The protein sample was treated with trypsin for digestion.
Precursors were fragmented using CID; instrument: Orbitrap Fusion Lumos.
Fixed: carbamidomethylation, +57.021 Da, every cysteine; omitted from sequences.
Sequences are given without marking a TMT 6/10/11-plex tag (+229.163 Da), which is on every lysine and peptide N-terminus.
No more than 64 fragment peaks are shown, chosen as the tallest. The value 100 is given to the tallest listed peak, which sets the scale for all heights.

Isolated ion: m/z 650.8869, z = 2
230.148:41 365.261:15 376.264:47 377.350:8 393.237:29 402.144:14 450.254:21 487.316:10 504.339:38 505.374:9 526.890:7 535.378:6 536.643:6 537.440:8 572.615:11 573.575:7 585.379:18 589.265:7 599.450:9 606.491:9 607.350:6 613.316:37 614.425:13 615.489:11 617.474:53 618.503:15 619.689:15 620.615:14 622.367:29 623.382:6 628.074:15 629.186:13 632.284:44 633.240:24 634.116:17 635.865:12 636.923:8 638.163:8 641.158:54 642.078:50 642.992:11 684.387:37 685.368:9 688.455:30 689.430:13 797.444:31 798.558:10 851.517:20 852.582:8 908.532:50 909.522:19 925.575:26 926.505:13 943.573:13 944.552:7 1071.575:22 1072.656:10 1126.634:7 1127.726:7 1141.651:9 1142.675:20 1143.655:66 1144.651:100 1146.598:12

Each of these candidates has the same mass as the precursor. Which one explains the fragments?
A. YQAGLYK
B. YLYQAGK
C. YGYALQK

Option C.

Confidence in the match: 0.99
Identified fragments: y1 376.264 | y2 504.339 | y4 688.455 | y5 851.517 | y6 908.532 | b1 393.237 | b2 450.254 | b3 613.316 | b5 797.444 | y2-NH3 487.316 | y6 M+1 909.522